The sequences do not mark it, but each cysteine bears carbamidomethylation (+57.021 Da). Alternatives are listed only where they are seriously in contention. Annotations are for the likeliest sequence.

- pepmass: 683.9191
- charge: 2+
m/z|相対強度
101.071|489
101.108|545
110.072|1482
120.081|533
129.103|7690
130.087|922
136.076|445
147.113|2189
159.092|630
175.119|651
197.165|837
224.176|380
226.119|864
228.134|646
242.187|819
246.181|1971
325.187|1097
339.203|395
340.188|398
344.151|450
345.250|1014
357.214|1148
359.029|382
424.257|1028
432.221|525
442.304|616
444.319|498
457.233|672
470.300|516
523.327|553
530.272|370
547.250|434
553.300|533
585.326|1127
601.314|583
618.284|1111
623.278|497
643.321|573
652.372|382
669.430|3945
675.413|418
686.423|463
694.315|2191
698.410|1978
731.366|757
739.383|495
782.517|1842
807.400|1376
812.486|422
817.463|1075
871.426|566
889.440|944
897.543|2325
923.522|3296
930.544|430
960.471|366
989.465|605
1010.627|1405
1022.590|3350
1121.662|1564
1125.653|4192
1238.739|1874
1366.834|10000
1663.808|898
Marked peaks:
ion	m/z
y1	147.113
y2	246.181
y3	345.250
y4	444.319
y6	669.430
y7	782.517
y8	897.543
y9	1010.627
y10	1125.653
y11	1238.739
b2	242.187
b3	357.214
b4	470.300
b5	585.326
b6	698.410
b8	923.522
b9	1022.590
b10	1121.662
y1-H2O	129.103
y1-NH3	130.087
b2-H2O	224.176
b3-H2O	339.203
b3-NH3	340.188
a1	101.108
a4	442.304
prec-NH3²⁺	675.413
prec	1366.834
internal PQ	226.119
internal QV	228.134
internal PQV	325.187
internal PQVV	424.257
internal LDID	457.233
internal PQVVV	523.327
imm Q	101.071
Interpretation: KLDIDLPQVVVK 0.99
Formula: C63H111N15O18
Error: +0.4 ppm
Intensity explained: 75%
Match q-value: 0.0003
Measured neutral mass: 1365.824 Da
Order taken from the database: P7-Q8

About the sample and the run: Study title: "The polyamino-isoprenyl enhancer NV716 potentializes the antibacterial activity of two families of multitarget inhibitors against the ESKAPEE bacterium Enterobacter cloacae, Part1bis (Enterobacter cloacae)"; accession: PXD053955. The sample originates from Enterobacter cloacae. Recorded for this sample: strain: ATCC 23355; material: cell lysate; extract: streptavidin enrichment of click-labelled proteins. Digested with trypsin. Instrument | Q Exactive Plus. Where isotope peaks gave a fragment's charge, it was converted to its singly charged m/z.